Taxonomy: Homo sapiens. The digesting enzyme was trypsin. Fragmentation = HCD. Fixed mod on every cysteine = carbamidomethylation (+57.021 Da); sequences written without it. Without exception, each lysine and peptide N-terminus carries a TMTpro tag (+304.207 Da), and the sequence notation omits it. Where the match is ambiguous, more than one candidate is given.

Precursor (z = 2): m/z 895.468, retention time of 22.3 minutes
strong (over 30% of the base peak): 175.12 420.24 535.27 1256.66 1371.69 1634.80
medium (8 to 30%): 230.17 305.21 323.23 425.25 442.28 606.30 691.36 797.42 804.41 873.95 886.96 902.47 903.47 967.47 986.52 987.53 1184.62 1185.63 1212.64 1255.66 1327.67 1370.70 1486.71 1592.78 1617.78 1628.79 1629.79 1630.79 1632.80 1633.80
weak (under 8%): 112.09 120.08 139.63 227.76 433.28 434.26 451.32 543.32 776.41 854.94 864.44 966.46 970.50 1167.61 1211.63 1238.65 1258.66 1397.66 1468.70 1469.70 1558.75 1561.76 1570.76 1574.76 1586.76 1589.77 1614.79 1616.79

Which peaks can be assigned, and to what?
y1 +R at 175.12; y4 +PGL at 442.28; y5 +T at 543.32; y10 at 986.52; y12 +PT at 1184.62; y13 +A at 1255.66; y14 +D at 1370.70; b1 +N(+0.98) at 420.24; b2 +D at 535.27; b3 +A at 606.30; b5 +PT at 804.41; y4-NH3 at 425.25; y12-NH3 at 1167.61; y13-NH3 at 1238.65; a5 at 776.41; parent-NH3²⁺ at 886.96; imm(R-NH3) at 112.09; tag ion at 305.21

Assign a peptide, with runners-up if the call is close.
N(+0.98)DAPTPGTSTTPGLR [99%]

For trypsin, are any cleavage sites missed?
Missed sites: 0.